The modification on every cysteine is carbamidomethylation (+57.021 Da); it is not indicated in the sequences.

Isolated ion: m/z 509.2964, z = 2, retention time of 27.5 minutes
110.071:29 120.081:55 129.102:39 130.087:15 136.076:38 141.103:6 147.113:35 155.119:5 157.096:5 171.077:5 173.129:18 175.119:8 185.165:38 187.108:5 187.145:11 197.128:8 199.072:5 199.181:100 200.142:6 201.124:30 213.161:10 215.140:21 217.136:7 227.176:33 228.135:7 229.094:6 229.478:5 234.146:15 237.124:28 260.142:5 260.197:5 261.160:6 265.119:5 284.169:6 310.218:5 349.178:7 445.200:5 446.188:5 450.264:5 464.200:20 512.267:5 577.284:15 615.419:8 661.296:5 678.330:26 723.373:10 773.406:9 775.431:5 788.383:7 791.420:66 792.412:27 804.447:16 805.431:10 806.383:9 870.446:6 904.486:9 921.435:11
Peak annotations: 147.113 y1 +K; 234.146 y2 +S; 349.178 y3 +D; 464.200 y4 +D; 577.284 y5 +I; 678.330 y6 +T; 791.420 y7 +L; 227.176 b2 +II; 129.102 y1-H2O; 130.087 y1-NH3; 446.188 y4-H2O; 773.406 y7-H2O; 199.181 a2
Assignment: IILTIDDSK (99%)
PTMs: none
Molecular formula: C45H80N10O16
Theoretical neutral mass: 1016.5754 Da
Error: +2.8 ppm
Matched intensity: 42%
Bond coverage: 7 of 8
Observed mass: 1016.578 Da

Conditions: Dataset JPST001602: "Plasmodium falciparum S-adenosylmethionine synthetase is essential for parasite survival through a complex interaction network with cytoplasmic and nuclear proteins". Sample conditions: organism: Plasmodium falciparum; strain: NF54; extract: streptavidin pull-down of biotinylated proteins; method: nanoLC-MS/MS Orbitrap Exploris 480 DDA positive mode. Peptides were generated by digestion with trypsin. Fragmentation type: HCD.